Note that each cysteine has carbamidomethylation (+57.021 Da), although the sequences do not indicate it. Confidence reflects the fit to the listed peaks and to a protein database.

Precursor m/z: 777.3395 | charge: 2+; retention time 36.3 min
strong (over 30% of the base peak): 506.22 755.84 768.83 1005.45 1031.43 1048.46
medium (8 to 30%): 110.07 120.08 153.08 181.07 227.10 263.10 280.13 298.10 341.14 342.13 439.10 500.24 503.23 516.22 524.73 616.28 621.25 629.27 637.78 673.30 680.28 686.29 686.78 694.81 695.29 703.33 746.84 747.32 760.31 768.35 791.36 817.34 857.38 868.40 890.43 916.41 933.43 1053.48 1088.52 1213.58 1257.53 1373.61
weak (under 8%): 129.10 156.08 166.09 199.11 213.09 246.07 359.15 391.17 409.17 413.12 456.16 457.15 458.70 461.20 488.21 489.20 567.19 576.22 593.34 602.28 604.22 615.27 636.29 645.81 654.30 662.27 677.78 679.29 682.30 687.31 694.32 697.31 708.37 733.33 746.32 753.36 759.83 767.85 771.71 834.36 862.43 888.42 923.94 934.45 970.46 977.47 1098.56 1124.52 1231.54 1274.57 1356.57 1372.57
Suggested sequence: [Carbamyl]-HCDKLHVDPENF
Reliability: 99%
Modifications: carbamylation on the N-terminus | Precursor error: -5.4 ppm | Share of listed intensity explained: 54% | Cleavages seen: 11 of 11
Fragment ions: 110.07: imm H; 120.08: imm F; 153.08: a1; 166.09: y1; 181.07: b1; 199.11: internal PE-CO; 213.09: internal DP; 227.10: internal PE; 263.10: y2-NH3; 280.13: y2; 341.14: internal PEN; 342.13: internal DPE; 409.17: y3; 458.70: b7-NH3++; 488.21: y4-H2O; 489.20: y4-NH3; 506.22: y4; 516.22: b8-NH3++; 524.73: b8++; 567.19: b4-NH3; 604.22: y5-NH3; 621.25: y5; 629.27: b10-NH3++; 637.78: b10++; 679.29: b5-H2O; 680.28: b5-NH3; 686.29: b11-NH3++; 687.31: y11++; 694.81: b11++; 697.31: b5; 768.83: p-NH3++; 817.34: b6-NH3; 834.36: b6; 857.38: y7; 916.41: b7-NH3; 933.43: b7; 970.46: y8; 1031.43: b8-NH3; 1048.46: b8; 1098.56: y9; 1213.58: y10; 1257.53: b10-NH3; 1274.57: b10; 1373.61: y11

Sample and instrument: The analysed material came from Homo sapiens. MS2 fragmentation method: HCD.